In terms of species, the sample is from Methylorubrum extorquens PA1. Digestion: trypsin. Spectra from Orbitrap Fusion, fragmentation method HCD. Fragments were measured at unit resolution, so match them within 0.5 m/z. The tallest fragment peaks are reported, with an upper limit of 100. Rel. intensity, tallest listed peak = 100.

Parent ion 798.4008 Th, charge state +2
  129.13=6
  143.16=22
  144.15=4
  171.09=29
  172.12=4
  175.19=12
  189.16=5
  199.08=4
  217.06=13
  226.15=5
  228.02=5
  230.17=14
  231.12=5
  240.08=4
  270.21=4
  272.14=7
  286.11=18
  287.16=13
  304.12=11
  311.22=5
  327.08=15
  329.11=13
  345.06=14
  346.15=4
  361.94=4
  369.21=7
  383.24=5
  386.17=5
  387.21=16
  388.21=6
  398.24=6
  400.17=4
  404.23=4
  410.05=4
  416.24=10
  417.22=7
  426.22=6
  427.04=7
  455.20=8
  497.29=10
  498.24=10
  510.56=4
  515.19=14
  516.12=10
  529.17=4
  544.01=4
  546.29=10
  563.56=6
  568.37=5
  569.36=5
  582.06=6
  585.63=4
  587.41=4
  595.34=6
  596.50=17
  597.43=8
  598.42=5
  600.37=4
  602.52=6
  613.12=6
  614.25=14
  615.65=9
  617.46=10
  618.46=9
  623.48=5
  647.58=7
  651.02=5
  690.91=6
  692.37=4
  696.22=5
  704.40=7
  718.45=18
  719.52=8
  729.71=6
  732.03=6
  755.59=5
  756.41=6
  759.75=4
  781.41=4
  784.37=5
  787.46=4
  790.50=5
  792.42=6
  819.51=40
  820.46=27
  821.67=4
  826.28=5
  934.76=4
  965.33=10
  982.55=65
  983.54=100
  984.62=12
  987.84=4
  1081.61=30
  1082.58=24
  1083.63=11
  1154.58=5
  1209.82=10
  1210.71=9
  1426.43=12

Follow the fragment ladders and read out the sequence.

Precursor m/z 798.4008, charge 2+, neutral mass 1594.787 Da.

y series, read from the C-terminus, beginning at water plus a proton (19.018):
y1 175.19: +156.17 = R
y2 304.12: +128.93 = E
y4 546.29: +242.17 = a gap that could be E + L/I, or K/Q + N
y5 617.46: +71.17 = A
y6 718.45: +100.99 = T
y7 819.51: +101.06 = T
y8 982.55: +163.04 = Y
y9 1081.61: +99.06 = V
y10 1209.82: +128.21 = K/Q
Subtracting the last y ion from MH+: 385.97 = residues not identified by this step

For the b series, read from the N-terminus and start from a proton (1.007):
b2 171.09: +170.08 = a gap that could be A + V, or G + L/I
b3 286.11: +115.02 = D
b4 387.21: +101.10 = T
b5 515.19: +127.98 = K/Q
b6 614.25: +99.06 = V

These singly charged ions give only part of the sequence: (170.08 Da)DT(K/Q)VYTTA(242.17 Da)ER.

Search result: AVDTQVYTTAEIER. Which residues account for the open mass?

AV weighs 170.106, for the gap of 170.08.
EI weighs 242.127, for the gap of 242.17.
The whole peptide comes to 1594.784 Da, against 1594.787 measured.

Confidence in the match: 99%
Ion assignments: 143.16 is a(2) | 171.09 is b(2) | 175.19 is y(1) | 286.11 is b(3) | 304.12 is y(2) | 369.21 is b(4)-H2O | 387.21 is b(4) | 400.17 is y(3)-NH3 | 497.29 is b(5)-H2O | 515.19 is b(5) | 546.29 is y(4) | 596.50 is b(6)-H2O or y(10)-H2O^2+ | 600.37 is y(5)-NH3 | 614.25 is b(6) | 617.46 is y(5) | 718.45 is y(6) | 719.52 is y(6) 13C | 819.51 is y(7) | 820.46 is y(7) 13C | 982.55 is y(8) | 1081.61 is y(9) | 1082.58 is y(9) 13C | 1209.82 is y(10) | 1210.71 is y(10) 13C